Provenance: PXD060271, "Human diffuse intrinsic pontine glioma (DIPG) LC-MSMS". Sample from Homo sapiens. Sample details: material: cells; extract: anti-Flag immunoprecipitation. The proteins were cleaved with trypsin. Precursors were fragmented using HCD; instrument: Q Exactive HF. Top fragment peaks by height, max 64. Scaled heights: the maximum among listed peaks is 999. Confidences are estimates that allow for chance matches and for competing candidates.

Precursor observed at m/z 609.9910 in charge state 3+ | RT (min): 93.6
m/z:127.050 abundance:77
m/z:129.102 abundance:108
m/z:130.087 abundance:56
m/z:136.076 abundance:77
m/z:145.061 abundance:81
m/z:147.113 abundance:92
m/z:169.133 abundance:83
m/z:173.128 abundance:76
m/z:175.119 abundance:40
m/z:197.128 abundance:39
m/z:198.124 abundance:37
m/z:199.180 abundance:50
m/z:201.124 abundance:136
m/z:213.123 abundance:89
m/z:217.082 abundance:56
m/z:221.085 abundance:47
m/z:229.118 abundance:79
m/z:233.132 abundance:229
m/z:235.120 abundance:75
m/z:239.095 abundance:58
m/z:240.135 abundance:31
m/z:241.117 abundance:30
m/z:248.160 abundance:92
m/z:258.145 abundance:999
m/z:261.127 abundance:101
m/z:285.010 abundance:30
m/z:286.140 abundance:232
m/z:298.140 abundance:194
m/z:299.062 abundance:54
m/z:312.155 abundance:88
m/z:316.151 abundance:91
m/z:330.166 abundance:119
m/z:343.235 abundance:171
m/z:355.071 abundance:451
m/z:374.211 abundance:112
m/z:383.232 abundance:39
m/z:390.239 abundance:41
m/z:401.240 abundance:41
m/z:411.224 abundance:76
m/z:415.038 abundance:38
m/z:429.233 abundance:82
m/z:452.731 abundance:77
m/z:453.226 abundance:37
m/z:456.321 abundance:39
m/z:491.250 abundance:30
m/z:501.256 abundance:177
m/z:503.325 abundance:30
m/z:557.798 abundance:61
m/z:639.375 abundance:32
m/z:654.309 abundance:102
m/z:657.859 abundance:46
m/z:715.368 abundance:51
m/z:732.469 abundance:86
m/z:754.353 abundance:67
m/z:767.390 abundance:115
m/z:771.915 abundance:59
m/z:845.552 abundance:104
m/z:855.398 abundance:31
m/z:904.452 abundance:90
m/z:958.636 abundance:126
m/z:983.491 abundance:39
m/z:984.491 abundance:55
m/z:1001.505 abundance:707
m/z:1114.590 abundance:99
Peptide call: (+57.02)-DLLDTVLPHLYNETK
Est. probability: 50%
Other possibilities: D(+57.02)LLDTVLPHLYNETK - 20%
Same sequence; the site is what is uncertain.
Precursor neutral mass: 1826.951 Da
Assigned peaks for the leading candidate:
m/z:127.050 abundance:77 assignment:unknown
m/z:129.102 abundance:108 assignment:y1-18
m/z:130.087 abundance:56 assignment:y1-17
m/z:136.076 abundance:77 assignment:Y immonium
m/z:145.061 abundance:81 assignment:a1
m/z:147.113 abundance:92 assignment:y1
m/z:169.133 abundance:83 assignment:unknown
m/z:173.128 abundance:76 assignment:int TV-28
m/z:175.119 abundance:40 assignment:unknown
m/z:197.128 abundance:39 assignment:unknown
m/z:198.124 abundance:37 assignment:unknown
m/z:199.180 abundance:50 assignment:unknown
m/z:201.124 abundance:136 assignment:int TV
m/z:213.123 abundance:89 assignment:unknown
m/z:217.082 abundance:56 assignment:int DT
m/z:221.085 abundance:47 assignment:unknown
m/z:229.118 abundance:79 assignment:int LD
m/z:233.132 abundance:229 assignment:unknown
m/z:235.120 abundance:75 assignment:int PH
m/z:239.095 abundance:58 assignment:unknown
m/z:240.135 abundance:31 assignment:unknown
m/z:241.117 abundance:30 assignment:unknown
m/z:248.160 abundance:92 assignment:y2
m/z:258.145 abundance:999 assignment:a2
m/z:261.127 abundance:101 assignment:unknown
m/z:285.010 abundance:30 assignment:unknown
m/z:286.140 abundance:232 assignment:b2
m/z:298.140 abundance:194 assignment:int DTV-18
m/z:299.062 abundance:54 assignment:unknown
m/z:312.155 abundance:88 assignment:int LDT-18
m/z:316.151 abundance:91 assignment:int DTV
m/z:330.166 abundance:119 assignment:int LDT
m/z:343.235 abundance:171 assignment:unknown
m/z:355.071 abundance:451 assignment:unknown
m/z:374.211 abundance:112 assignment:unknown
m/z:383.232 abundance:39 assignment:unknown
m/z:390.239 abundance:41 assignment:unknown
m/z:401.240 abundance:41 assignment:unknown
m/z:411.224 abundance:76 assignment:unknown
m/z:415.038 abundance:38 assignment:unknown
m/z:429.233 abundance:82 assignment:int LDTV
m/z:452.731 abundance:77 assignment:y7^2+
m/z:453.226 abundance:37 assignment:unknown
m/z:456.321 abundance:39 assignment:unknown
m/z:491.250 abundance:30 assignment:y4
m/z:501.256 abundance:177 assignment:y8^2+
m/z:503.325 abundance:30 assignment:unknown
m/z:557.798 abundance:61 assignment:y9^2+
m/z:639.375 abundance:32 assignment:unknown
m/z:654.309 abundance:102 assignment:y5
m/z:657.859 abundance:46 assignment:y11^2+
m/z:715.368 abundance:51 assignment:y12^2+
m/z:732.469 abundance:86 assignment:unknown
m/z:754.353 abundance:67 assignment:int PHLYNE
m/z:767.390 abundance:115 assignment:y6
m/z:771.915 abundance:59 assignment:y13^2+
m/z:845.552 abundance:104 assignment:unknown
m/z:855.398 abundance:31 assignment:unknown
m/z:904.452 abundance:90 assignment:y7
m/z:958.636 abundance:126 assignment:unknown
m/z:983.491 abundance:39 assignment:y8-18
m/z:984.491 abundance:55 assignment:unknown
m/z:1001.505 abundance:707 assignment:y8
m/z:1114.590 abundance:99 assignment:y9